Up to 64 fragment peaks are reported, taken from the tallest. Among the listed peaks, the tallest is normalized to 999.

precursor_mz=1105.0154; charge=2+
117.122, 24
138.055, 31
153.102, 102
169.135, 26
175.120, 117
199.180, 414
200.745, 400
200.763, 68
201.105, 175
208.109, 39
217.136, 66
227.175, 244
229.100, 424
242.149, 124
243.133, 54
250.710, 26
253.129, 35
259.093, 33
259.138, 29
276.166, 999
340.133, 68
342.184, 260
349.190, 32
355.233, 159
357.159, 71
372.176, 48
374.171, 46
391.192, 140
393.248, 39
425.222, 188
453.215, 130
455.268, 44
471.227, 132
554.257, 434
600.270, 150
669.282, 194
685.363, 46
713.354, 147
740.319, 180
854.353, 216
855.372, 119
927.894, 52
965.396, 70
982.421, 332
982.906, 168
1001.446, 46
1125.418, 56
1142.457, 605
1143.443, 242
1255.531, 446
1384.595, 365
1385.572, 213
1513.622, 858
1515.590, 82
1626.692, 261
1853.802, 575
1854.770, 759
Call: ILQPMIEELC(cam)QNADYDTR
Confidence: confident, 99%
Elemental formula: C93H149N25O33S2 | Share of listed intensity explained: 75% | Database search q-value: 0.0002 | Protein match: Indole-3-acetaldehyde oxidase (LOC724933, A0A7M7IGD2) | Protein positions: 929-946 | Observed mass: 2208.016 Da
Fragment ions: [(175.12, "y1"), (199.18, "a2"), (201.11, "int PM-28"), (227.18, "b2"), (229.10, "int PM"), (242.15, "int LQ"), (243.13, "int IE"), (259.09, "int EE"), (259.14, "y2-17"), (276.17, "y2"), (342.18, "int PMI"), (355.23, "b3"), (357.16, "int QPM"), (372.18, "int IEE"), (374.17, "y3-17"), (391.19, "y3"), (471.23, "int PMIE"), (554.26, "y4"), (600.27, "int PMIEE"), (669.28, "y5"), (713.35, "int PMIEEL"), (740.32, "y6"), (854.35, "y7"), (927.89, "y15^2+"), (965.40, "y8-17"), (982.42, "y8"), (1125.42, "y9-17"), (1142.46, "y9"), (1255.53, "y10"), (1384.60, "y11"), (1513.62, "y12"), (1626.69, "y13"), (1854.77, "y15")]

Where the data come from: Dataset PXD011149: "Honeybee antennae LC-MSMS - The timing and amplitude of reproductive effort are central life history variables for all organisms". Biological source: Apis mellifera. Nurse bee antennae homogenized in liquid nitrogen, urea/thiourea/CHAPS lysis, trypsin digestion, high pH reversed-phase fractionation into 7 fractions; nano-LC-MS/MS on Q Exactive HF with EASY-nLC 1200; label-free quantification in PEAKS. Peptides were generated by digestion with trypsin.